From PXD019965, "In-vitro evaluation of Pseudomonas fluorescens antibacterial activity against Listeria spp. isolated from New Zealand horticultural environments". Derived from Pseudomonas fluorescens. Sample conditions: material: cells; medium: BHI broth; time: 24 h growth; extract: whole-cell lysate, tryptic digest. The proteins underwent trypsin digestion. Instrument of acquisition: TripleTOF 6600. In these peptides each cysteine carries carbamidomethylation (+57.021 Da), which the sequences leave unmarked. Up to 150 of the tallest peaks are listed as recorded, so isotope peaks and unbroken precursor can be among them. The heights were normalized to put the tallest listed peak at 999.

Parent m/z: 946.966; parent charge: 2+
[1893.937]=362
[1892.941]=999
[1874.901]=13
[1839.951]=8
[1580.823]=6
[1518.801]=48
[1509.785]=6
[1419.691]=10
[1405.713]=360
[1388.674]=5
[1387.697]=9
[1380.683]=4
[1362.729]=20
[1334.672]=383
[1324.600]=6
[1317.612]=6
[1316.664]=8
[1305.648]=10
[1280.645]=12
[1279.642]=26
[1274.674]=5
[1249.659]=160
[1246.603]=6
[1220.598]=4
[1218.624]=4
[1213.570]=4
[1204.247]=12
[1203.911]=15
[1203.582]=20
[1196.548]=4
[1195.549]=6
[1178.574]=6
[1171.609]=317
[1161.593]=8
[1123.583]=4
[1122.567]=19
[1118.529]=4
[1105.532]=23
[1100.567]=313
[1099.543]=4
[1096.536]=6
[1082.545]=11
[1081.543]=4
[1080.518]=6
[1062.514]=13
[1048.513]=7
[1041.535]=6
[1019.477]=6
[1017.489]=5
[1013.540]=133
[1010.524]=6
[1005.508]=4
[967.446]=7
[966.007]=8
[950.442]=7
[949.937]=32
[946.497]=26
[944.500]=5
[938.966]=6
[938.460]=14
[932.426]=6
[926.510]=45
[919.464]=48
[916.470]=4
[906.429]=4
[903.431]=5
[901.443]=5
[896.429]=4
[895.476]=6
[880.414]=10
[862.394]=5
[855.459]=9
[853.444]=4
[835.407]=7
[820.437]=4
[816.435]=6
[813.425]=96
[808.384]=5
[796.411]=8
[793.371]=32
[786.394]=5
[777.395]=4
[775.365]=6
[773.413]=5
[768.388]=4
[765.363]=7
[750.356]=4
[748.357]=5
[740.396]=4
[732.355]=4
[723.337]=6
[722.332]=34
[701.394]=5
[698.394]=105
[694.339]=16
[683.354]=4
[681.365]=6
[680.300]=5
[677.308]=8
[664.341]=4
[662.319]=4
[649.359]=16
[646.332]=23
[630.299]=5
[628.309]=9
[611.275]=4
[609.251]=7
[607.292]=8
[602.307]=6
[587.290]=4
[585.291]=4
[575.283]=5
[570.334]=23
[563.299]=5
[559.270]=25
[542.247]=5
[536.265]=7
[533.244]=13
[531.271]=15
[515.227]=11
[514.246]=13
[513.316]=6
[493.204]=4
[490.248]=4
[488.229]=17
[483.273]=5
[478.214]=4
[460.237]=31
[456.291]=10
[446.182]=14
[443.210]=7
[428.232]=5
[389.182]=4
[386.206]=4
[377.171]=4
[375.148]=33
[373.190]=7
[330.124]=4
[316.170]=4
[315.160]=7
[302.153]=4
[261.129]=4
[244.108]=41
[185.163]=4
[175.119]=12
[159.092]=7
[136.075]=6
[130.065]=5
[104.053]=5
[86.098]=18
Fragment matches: 86.098 immonium L/I; 104.053 immonium M; 136.075 immonium Y; 159.092 immonium W; 175.119 y1; 244.108 b2; 302.153 int GMI; 316.170 int MIA; 373.190 int GMIA; 375.148 b3; 456.291 y4; 460.237 a4; 488.229 b4; 513.316 y5; 559.270 b5; 570.334 y6; 681.365 y7-NH3; 694.339 a6; 698.394 y7; 722.332 b6; 723.337 b6 13C; 775.365 b7-H2O; 793.371 b7; 813.425 y8; 862.394 b8-H2O; 880.414 b8; 926.510 y9; 938.460 prec-NH3++; 938.966 prec-NH3++ 13C; 967.446 b9; 1013.540 y10; 1062.514 b10-H2O; 1080.518 b10; 1082.545 y11-H2O; 1100.567 y11; 1171.609 y12; 1195.549 b11; 1196.548 b11 13C; 1316.664 y13-H2O; 1334.672 y13; 1387.697 y14-H2O; 1388.674 y14-NH3; 1405.713 y14; 1518.801 y15; 1892.941 prec; 1893.937 prec 13C
Peptide: WGMIAYASSLDQGGPLAR (very strong)
Mods: none | Chemical formula: C84H129N23O25S | Share of listed intensity explained: 79% | Cleavages seen: 14 of 17 | Species: Pseudomonas fluorescens